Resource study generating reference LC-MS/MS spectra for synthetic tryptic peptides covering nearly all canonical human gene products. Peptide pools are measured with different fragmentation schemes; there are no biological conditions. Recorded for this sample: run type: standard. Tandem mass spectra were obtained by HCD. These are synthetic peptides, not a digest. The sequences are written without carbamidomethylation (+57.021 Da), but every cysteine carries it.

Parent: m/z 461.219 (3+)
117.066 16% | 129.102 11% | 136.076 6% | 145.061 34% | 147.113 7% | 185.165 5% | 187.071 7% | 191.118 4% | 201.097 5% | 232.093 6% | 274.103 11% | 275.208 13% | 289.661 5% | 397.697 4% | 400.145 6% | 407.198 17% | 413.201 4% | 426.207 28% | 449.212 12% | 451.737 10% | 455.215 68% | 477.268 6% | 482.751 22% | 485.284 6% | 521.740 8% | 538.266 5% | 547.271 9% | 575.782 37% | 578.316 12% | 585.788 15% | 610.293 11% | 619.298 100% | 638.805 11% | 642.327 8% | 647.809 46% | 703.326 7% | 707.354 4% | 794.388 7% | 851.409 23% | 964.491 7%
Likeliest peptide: SGSGEIGSETSDKK
Match probability: 99%
Molecular formula: C54H92N16O26 | Monoisotopic mass: 1380.6369 Da | Order not shown by the fragments: S11-D12
Fragment ions:
117.066 → a2
129.102 → y1-H2O
145.061 → b2
147.113 → y1
187.071 → internal-GE
232.093 → b3
274.103 → internal-SGE
275.208 → y2
289.661 → y5^2
397.697 → y7^2
400.145 → b5-H2O
413.201 → y12^3
426.207 → y8^2
455.215 → parent-H2O^3
477.268 → y4
482.751 → y9^2
538.266 → y10-H2O^2
547.271 → y10^2
575.782 → y11^2
578.316 → y5
610.293 → y12-H2O^2
619.298 → y12^2
638.805 → y13-H2O^2
647.809 → y13^2
707.354 → y6
794.388 → y7
851.409 → y8
964.491 → y9